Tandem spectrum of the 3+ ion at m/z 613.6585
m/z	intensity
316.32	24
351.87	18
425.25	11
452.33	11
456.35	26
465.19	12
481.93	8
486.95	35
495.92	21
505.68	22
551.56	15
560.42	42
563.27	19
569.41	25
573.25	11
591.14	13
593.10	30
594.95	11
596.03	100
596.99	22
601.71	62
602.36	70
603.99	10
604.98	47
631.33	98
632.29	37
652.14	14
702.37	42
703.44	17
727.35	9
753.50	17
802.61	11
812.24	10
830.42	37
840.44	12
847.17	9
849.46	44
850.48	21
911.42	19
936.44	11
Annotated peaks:
y6(2+): 316.32
y7(2+): 351.87
y8(2+): 425.25
b8(2+): 452.33
b9-18(2+): 486.95
b9(2+): 495.92
b10-18(2+): 560.42
b10(2+): 569.41
y16(3+): 594.95
b11-18(2+): 596.03
b11(2+): 604.98
y6: 631.33
y6 M+1: 632.29
y7: 702.37
y7 M+1: 703.44
b7: 802.61
b16(2+): 847.17
y8: 849.46
y8 M+1: 850.48
y9: 936.44
Peptide: GLKLEFNTSFAPQTGTK (0.90)
PTMs: none
Formula: C83H131N21O26
Theoretical neutral mass: 1837.9574 Da
Cleavages seen: 7 of 16
Neutral mass: 1837.954 Da

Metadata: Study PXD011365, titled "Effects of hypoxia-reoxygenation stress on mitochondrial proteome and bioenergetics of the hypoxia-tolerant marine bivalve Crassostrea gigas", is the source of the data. Sample origin: Magallana gigas. Enzyme: trypsin. Fragment tolerance: 0.5 m/z.